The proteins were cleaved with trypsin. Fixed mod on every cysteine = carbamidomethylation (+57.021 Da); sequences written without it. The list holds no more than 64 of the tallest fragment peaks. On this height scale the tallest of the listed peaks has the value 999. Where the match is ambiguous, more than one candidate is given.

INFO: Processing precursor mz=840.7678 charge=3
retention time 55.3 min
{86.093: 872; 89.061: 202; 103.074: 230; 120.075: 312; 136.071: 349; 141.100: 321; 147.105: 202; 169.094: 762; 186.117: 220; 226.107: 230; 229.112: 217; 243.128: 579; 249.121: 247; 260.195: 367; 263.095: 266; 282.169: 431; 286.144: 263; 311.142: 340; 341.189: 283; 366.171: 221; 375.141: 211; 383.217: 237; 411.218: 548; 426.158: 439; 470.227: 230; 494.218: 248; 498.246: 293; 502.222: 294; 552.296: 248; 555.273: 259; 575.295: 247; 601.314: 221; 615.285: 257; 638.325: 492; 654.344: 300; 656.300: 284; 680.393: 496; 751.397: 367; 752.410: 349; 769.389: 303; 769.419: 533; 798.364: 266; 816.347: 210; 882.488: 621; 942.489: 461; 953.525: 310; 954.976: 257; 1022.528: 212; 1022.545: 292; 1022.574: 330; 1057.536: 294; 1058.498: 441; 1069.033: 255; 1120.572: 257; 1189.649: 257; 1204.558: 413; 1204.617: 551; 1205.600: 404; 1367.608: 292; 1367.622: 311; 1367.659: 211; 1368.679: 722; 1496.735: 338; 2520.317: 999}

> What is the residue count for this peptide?
Peptide length = 22 residues.

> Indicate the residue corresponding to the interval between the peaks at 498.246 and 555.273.
Gap 57.027: glycine (G), residue mass 57.021.

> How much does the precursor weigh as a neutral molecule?
2519.282 Da, found by subtracting 1.00728 from the m/z and multiplying the difference by 3.

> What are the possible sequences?
PAIESGTIIASIYFDFDKYEIK - 0.99

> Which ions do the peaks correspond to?
86.093 immonium L/I | 141.100 a2 | 169.094 b2 | 186.117 y3-H2O^2 | 260.195 y2 | 411.218 b4 | 498.246 b5 | 552.296 y4 | 555.273 b6 | 638.325 b7-H2O | 680.393 y5 | 751.397 b8-H2O | 769.419 b8 | 882.488 b9 | 942.489 y7 | 953.525 b10 | 1022.545 b11-H2O | 1057.536 y8 | 1204.558 y9 | 1367.659 y10

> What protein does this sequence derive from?
Peptidoglycan-binding protein (BIZ48_07135, A0A1Q9JC45, Helicobacter pylori), residues 69 to 90 (not unique: other genes encoding it, 14).

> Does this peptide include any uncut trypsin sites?
1 altogether: after K18.